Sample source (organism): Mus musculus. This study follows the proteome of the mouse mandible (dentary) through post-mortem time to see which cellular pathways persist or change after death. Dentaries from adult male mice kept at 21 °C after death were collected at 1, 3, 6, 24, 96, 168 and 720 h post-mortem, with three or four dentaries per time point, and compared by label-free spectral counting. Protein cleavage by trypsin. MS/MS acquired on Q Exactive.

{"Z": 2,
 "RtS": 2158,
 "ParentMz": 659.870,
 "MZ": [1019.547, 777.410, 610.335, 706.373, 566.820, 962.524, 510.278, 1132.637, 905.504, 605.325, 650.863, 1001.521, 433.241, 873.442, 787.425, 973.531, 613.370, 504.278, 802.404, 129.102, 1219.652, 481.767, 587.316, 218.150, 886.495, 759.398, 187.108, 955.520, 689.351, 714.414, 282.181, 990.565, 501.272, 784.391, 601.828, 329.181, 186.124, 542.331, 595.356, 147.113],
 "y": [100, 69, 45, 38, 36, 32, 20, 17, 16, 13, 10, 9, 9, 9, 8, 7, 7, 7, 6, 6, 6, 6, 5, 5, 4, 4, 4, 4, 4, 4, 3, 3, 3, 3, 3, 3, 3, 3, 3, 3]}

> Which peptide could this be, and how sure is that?
VSLGGKATTASQAK
Match confidence: confident, 99%

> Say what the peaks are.
129.102	y1-H2O
147.113	y1
186.124	int. GK
187.108	b2
218.150	y2
282.181	b3-H2O
329.181	y3-NH3
433.241	y4
481.767	y10^2
501.272	y11-H2O^2
504.278	y5
510.278	y11^2
542.331	b6
566.820	y12^2
587.316	y6-H2O
595.356	b7-H2O
601.828	y13-NH3^2
605.325	y6
610.335	y13^2
613.370	b7
650.863	precursor-H2O^2
689.351	y7-NH3
706.373	y7
714.414	b8
759.398	y8-H2O
777.410	y8
886.495	b10
905.504	y9
955.520	b11-H2O
962.524	y10
973.531	b11
1019.547	y11
1132.637	y12

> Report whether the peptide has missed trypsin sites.
Yes, 1: after K6.

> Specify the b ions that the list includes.
b2, b6, b7, b8, b10 and b11.

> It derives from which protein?
Serpin H1 (Serpinh1, P19324), residues 80 to 93.